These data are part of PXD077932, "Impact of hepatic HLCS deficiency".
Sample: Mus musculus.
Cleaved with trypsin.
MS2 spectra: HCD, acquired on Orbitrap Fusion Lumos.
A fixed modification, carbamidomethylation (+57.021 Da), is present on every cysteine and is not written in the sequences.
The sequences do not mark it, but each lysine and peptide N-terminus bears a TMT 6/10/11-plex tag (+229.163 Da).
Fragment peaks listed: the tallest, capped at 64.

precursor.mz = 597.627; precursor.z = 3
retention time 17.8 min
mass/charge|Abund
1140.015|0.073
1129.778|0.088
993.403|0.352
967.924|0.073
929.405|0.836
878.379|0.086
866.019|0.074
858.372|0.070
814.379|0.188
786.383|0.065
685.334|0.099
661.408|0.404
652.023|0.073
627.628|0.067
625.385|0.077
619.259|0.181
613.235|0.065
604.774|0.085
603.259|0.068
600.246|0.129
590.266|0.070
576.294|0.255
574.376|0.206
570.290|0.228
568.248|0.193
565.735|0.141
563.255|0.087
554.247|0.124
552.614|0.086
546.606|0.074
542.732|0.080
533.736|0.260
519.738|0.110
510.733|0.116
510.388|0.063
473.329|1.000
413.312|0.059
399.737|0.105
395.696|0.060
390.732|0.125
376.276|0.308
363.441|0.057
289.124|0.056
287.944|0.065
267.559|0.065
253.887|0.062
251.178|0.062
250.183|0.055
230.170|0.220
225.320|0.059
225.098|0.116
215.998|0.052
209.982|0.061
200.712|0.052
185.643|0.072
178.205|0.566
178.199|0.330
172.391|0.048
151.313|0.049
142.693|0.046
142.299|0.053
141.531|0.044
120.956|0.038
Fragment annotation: 376.276: y1+ +K, 473.329: y2+ +P, 574.376: y3+ +T, 661.408: y4+ +S, 399.737: y5++ +H, 878.379: b5+, 993.403: b6+ +D, 565.735: b7++ +H, 390.732: y5-H2O++, 685.334: b4-CH4SO+, 814.379: b5-CH4SO+, 929.405: b6-CH4SO+, 600.246: b8-H2O++, 576.294: parent-CH4SO+++, 230.170: whole tag
Peptide call: EEM[+15.9949]NEDHSTPK
Est. probability: 99%
Formula: C68[13C]8H121N17[15N]2O28S
Calculated monoisotopic mass: 1789.8558 Da
Cleavages seen: 6 of 10
Protein match: Serine/threonine-protein kinase TAO3 (Taok3, Q8BYC6)
Taxon: Mus musculus
Order not fixed by the main ion series: E1-E5